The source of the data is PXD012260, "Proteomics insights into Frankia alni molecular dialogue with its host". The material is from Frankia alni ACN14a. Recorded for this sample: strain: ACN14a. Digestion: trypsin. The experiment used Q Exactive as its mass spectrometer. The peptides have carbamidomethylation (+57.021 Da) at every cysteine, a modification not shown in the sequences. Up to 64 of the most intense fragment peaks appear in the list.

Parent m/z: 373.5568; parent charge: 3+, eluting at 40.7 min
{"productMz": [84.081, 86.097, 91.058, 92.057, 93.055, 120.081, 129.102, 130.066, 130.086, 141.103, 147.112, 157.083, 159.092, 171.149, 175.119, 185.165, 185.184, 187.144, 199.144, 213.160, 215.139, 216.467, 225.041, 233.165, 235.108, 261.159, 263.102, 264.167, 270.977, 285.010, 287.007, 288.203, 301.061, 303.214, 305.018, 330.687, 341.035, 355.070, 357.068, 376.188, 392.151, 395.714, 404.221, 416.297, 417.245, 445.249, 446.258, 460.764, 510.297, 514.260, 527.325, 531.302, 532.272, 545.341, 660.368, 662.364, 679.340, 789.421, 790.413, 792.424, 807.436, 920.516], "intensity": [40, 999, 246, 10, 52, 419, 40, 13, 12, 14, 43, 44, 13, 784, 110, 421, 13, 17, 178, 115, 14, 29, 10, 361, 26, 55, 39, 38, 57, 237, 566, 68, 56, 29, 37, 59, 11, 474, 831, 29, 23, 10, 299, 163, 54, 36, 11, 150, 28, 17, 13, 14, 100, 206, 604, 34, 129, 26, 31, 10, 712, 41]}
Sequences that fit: {"VVIFDELRK": "99%"}
Modified residues: none
Molecular formula: C52H87N13O14
Monoisotopic mass: 1117.6495 Da
Precursor mass error: -0.9 ppm
Cleavages seen: 8 of 8
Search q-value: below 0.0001
Taxon: Frankia alni
Residues whose order the peaks leave open: none
Assignments:
147.11	y1+
303.21	y2+
416.30	y3+
545.34	y4+
660.37	y5+
330.69	y5++
807.44	y6+
404.22	y6++
920.52	y7+
460.76	y7++
510.30	y8++
199.14	b2+
129.10	y1-H2O+
130.09	y1-NH3+
527.33	y4-H2O+
264.17	y4-H2O++
789.42	y6-H2O+
790.41	y6-NH3+
171.15	a2+
185.17	int(VI-CO)
213.16	int(VI)
233.17	int(IF-CO)
235.11	int(FD-CO)
261.16	int(IF)
263.10	int(FD)
376.19	int(IFD)
514.26	int(DELR)
84.08	immonium K-NH3
86.10	immonium L/I
120.08	immonium F